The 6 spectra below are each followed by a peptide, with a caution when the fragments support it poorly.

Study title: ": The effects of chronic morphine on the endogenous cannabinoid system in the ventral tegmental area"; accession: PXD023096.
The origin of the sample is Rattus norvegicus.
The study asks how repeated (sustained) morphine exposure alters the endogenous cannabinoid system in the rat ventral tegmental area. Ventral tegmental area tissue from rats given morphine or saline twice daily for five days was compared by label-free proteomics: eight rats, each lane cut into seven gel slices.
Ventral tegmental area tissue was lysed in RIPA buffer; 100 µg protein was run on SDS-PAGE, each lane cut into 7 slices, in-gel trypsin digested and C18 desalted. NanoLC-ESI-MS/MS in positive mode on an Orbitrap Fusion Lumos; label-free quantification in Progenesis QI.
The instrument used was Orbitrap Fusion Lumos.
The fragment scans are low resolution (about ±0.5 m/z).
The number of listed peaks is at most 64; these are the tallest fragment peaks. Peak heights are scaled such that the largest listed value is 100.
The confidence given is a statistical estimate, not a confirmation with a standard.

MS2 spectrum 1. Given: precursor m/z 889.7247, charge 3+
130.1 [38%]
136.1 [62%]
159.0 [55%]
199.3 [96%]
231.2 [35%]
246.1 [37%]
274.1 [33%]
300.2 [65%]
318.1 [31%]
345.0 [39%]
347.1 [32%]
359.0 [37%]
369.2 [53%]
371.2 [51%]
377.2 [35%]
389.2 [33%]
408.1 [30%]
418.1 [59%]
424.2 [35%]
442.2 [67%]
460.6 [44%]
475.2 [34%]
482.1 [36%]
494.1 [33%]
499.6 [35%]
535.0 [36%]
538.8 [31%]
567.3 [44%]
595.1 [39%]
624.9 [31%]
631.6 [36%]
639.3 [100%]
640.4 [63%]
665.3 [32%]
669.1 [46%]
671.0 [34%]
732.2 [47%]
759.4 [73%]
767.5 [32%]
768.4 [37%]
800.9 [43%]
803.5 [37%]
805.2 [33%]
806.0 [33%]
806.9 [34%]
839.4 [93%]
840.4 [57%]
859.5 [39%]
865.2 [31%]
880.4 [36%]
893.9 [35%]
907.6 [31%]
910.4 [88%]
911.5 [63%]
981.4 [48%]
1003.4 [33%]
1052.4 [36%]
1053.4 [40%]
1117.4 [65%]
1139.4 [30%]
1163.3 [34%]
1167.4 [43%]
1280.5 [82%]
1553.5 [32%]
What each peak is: 639.3 = y5, 768.4 = y6 +E, 839.4 = y7 +A, 910.4 = y8 +A, 981.4 = y9 +A, 1052.4 = y10 +A, 1167.4 = y11 +D, 1280.5 = y12 +I, 865.2 = y16^2, 318.1 = b3 +EST, 389.2 = b4 +A, 442.2 = b5-H2O, 759.4 = b15-H3PO4^2, 136.1 = imm(Y), 840.4 = y7 M+1, 911.5 = y8 M+1
Likeliest peptide: ESTAAYQTSSS(ph)PPIDAAAAEPYGFR (70%); else ESTAAYQTSS(ph)SPPIDAAAAEPYGFR (20%); else ESTAAYQTS(ph)SSPPIDAAAAEPYGFR (10%)
The peaks do not settle the modification site.

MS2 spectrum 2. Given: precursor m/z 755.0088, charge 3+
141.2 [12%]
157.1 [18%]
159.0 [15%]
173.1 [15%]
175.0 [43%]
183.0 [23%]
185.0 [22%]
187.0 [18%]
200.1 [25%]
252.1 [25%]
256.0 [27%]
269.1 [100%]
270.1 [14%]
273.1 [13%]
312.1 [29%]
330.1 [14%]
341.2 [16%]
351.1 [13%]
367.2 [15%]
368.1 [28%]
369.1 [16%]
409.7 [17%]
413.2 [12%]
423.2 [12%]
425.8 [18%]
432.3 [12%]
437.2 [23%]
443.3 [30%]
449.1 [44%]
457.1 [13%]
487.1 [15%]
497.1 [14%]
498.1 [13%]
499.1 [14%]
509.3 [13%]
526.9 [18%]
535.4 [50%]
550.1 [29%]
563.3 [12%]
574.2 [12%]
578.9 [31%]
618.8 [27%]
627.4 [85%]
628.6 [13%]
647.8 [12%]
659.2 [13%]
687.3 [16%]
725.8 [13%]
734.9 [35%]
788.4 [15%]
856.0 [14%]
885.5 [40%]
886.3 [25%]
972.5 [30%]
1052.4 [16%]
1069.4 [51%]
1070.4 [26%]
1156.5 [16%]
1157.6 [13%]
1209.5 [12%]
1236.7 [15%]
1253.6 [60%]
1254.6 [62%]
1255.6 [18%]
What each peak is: 175.0 = y1 +R, 312.1 = y2 +H, 449.1 = y3 +H, 550.1 = y4 +T, 687.3 = y5 +H, 788.4 = y6 +T, 885.5 = y7 +P, 443.3 = y7^2, 972.5 = y8 +S, 1069.4 = y9 +P, 535.4 = y9^2, 1156.5 = y10 +S, 578.9 = y10^2, 1253.6 = y11 +P, 627.4 = y11^2, 734.9 = y14^2 +GSA, 856.0 = y16^2 +LE, 200.1 = b2 +AQ, 367.2 = b3 +S(ph), 1052.4 = y9-NH3, 183.0 = b2-NH3, 269.1 = b3-H3PO4, 368.1 = b4-H3PO4, 457.1 = b10-H3PO4^2, 886.3 = y7 M+1, 1070.4 = y9 M+1, 1157.6 = y10 M+1
Likeliest peptide: AQS(ph)VSLEGSAPSPSPTHTHHR (65%); else AQSVS(ph)LEGSAPSPSPTHTHHR (30%)
The peaks do not settle the modification site.

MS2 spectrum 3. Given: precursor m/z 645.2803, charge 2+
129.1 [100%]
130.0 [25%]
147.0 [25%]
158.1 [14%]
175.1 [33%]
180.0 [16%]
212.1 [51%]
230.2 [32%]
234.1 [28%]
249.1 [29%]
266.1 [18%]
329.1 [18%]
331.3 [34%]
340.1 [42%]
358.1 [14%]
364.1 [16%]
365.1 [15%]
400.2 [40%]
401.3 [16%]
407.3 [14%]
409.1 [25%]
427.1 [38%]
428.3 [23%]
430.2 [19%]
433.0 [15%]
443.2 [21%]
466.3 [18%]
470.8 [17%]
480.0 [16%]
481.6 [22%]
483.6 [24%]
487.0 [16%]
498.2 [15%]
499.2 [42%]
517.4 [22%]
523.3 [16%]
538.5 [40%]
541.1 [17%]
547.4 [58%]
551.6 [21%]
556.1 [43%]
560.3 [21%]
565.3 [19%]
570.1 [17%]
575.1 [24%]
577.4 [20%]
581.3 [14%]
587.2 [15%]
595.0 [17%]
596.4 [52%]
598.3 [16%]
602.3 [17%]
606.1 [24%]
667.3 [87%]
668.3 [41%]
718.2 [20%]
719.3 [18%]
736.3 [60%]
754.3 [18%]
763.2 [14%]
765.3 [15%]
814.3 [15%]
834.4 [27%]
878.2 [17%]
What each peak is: 147.0 = y1 +K, 234.1 = y2 +S, 331.3 = y3 +P, 498.2 = y4 +S(ph), 668.3 = y6 +AV, 765.3 = y7 +P, 581.3 = y10^2 +TKS(ph), 230.2 = b3 +AGT, 358.1 = b4 +K, 400.2 = y4-H3PO4, 499.2 = y5-H3PO4, 667.3 = y7-H3PO4, 834.4 = y8-H3PO4, 212.1 = b3-H2O, 340.1 = b4-H2O, 427.1 = b5-H3PO4, 523.3 = b11-H3PO4^2, 129.1 = b2 or y1-H2O, 596.4 = prec-H3PO4^2
Likeliest peptide: AGTKS(ph)PAVS(ph)PSK (90%); else AGTKS(ph)PAVSPS(ph)K (10%)
The peaks do not settle the modification site.
Bonds covered: 9 of 11 | Order taken from the database: A1-G2, A7-V8

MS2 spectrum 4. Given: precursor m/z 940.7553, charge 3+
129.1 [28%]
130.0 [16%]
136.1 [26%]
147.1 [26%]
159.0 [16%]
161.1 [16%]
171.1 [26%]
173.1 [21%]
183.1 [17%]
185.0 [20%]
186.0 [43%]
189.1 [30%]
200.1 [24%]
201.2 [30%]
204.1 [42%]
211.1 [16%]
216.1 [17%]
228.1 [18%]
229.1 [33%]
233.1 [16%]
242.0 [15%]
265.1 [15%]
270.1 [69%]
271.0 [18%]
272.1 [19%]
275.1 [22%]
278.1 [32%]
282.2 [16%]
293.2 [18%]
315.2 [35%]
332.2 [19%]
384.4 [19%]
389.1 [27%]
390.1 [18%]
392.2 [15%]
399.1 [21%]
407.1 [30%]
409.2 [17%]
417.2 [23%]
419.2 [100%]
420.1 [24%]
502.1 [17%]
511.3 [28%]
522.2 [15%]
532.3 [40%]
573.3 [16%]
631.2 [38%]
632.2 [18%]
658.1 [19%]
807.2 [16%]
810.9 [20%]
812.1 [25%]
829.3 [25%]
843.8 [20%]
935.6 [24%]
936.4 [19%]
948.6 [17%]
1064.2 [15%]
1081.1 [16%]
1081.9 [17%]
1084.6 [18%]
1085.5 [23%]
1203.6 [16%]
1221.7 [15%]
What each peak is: 147.1 = y1 +K, 204.1 = y2 +G, 332.2 = y3 +Q, 419.2 = y4 +S, 532.3 = y5 +I, 631.2 = y6 +V, 1064.2 = y19^2, 189.1 = b2 +ST, 417.2 = b4 +VE, 807.2 = b7 +YNI, 829.3 = b14^2, 129.1 = y1-H2O, 186.0 = y2-H2O, 315.2 = y3-NH3, 1203.6 = y12-H3PO4, 171.1 = b2-H2O, 270.1 = b3-H2O, 161.1 = a2, 136.1 = imm(Y), 420.1 = y4 M+1, 632.2 = y6 M+1
Likeliest peptide: STVEYNIFEGM(ox)ECHGS(ph)PLVVISQGK (55%); else ST(ph)VEYNIFEGM(ox)ECHGSPLVVISQGK (15%); else S(ph)TVEYNIFEGM(ox)ECHGSPLVVISQGK (10%); else STVEY(ph)NIFEGM(ox)ECHGSPLVVISQGK (10%)
The peaks do not settle the modification site.

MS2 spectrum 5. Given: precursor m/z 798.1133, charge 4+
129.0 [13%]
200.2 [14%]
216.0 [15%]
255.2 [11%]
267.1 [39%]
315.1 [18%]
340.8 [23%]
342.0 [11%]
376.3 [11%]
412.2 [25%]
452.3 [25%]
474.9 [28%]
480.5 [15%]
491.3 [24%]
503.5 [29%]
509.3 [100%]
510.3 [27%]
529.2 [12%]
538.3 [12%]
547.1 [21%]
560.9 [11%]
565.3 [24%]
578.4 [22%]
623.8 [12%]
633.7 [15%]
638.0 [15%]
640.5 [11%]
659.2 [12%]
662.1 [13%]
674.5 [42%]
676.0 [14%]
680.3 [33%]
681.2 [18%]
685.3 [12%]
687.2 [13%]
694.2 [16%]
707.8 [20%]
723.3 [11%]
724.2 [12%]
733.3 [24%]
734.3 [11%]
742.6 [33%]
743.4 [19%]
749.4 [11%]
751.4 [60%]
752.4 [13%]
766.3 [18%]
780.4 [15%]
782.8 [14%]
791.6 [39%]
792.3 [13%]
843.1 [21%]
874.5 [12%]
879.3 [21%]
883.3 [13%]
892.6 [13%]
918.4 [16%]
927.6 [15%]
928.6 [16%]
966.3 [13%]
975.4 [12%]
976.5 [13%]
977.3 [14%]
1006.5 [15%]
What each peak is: 315.1 = y3 +PAK, 412.2 = y4 +P, 509.3 = y5 +P, 255.2 = y5^2, 976.5 = y18^2, 267.1 = b2 +EH, 565.3 = b5 +ANI, 680.3 = b6 +D, 340.8 = b6^2, 751.4 = b7 +A, 376.3 = b7^2, 966.3 = b9 +QS, 129.0 = y1-H2O, 200.2 = y2-H2O, 491.3 = y5-H2O, 578.4 = y6-H3PO4, 791.6 = y15-H3PO4^2, 927.6 = y18-H3PO4^2, 733.3 = b7-H2O, 874.5 = b18-H3PO4^2, 510.3 = y5 M+1, 681.2 = b6 M+1, 752.4 = b7 M+1
Likeliest peptide: EHANIDAQSGSQASNPS(ph)ATVSPRKS(ph)PPPAK (40%); else EHANIDAQSGSQAS(ph)NPSATVSPRKS(ph)PPPAK (20%); else EHANIDAQSGSQASNPSATVS(ph)PRKS(ph)PPPAK (15%); else EHANIDAQSGSQASNPS(ph)ATVS(ph)PRKSPPPAK (5%)
The peaks do not settle the modification site.

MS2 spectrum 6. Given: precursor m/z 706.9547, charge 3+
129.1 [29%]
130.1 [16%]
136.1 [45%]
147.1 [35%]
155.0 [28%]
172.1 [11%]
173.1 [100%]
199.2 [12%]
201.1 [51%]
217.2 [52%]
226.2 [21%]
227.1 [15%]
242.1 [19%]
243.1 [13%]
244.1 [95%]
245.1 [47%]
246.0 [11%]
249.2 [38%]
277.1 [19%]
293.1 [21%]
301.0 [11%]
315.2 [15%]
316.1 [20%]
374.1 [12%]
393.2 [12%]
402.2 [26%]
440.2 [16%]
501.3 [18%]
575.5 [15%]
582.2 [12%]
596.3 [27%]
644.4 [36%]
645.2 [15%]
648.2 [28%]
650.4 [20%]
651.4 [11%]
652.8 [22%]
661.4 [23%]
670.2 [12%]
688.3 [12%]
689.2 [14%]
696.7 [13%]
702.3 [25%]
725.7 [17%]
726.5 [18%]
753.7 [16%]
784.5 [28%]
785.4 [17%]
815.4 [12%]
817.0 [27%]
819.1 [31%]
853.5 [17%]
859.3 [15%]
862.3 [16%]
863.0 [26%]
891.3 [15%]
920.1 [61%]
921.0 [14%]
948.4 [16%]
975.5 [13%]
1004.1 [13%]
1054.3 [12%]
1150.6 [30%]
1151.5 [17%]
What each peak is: 147.1 = y1 +K, 244.1 = y2 +P, 315.2 = y3 +A, 402.2 = y4 +S, 501.3 = y5 +V, 785.4 = y7 +HF, 393.2 = y7^2, 948.4 = y8 +Y, 1150.6 = y10 +CV, 644.4 = y11^2 +H, 819.1 = y14^2 +GEY, 201.1 = b2 +AE, 316.1 = b3 +D, 859.3 = b14^2, 129.1 = y1-H2O, 226.2 = y2-H2O, 853.5 = y15-H3PO4^2, 975.5 = y17-H3PO4^2, 1054.3 = b9-H2O, 173.1 = a2, 136.1 = imm(Y), 1151.5 = y10 M+1
Likeliest peptide: AEDS(ph)GEYHCVYHFVSAPK (90%)
Bonds covered: 12 of 17 | Order taken from the database: A1-E2, G5-Y7, C9-V10, H12-F13